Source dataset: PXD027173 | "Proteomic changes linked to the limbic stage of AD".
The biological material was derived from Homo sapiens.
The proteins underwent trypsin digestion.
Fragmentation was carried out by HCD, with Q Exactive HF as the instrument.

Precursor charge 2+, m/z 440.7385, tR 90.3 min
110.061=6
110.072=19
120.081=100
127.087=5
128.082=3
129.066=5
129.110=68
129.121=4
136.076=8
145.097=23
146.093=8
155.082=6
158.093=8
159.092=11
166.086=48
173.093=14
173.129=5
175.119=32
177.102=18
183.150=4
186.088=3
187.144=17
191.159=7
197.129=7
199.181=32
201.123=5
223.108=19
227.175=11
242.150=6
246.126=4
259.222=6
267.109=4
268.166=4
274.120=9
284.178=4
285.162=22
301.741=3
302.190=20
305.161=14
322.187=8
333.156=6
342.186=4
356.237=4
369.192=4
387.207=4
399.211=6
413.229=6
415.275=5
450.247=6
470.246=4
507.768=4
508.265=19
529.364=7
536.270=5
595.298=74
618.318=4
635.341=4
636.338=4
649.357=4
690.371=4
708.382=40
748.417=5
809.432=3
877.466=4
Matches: {"ATISWFR": "99%"}
Chemical formula: C42H61N11O10 | Monoisotopic mass: 879.4603 Da | Error: +2.5 ppm | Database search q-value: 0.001 | From protein: Neural cell adhesion molecule 1 (NCAM1, P13591) | Location: 444-450 | Protein's organism: Homo sapiens | Cleavage: one end was not made by the enzyme
Explained peaks: 175.119 [y1+]; 322.187 [y2+]; 508.265 [y3+]; 595.298 [y4+]; 708.382 [y5+]; 809.432 [y6+]; 173.093 [b2+]; 158.093 [y1-NH3+]; 305.161 [y2-NH3+]; 690.371 [y5-H2O+]; 155.082 [b2-H2O+]; 268.166 [b3-H2O+]; 145.097 [a2+]; 173.129 [IS-CO internal]; 201.123 [IS internal]; 246.126 [SW-CO internal]; 274.120 [SW internal]; 120.081 [imm. F]; 159.092 [imm. W]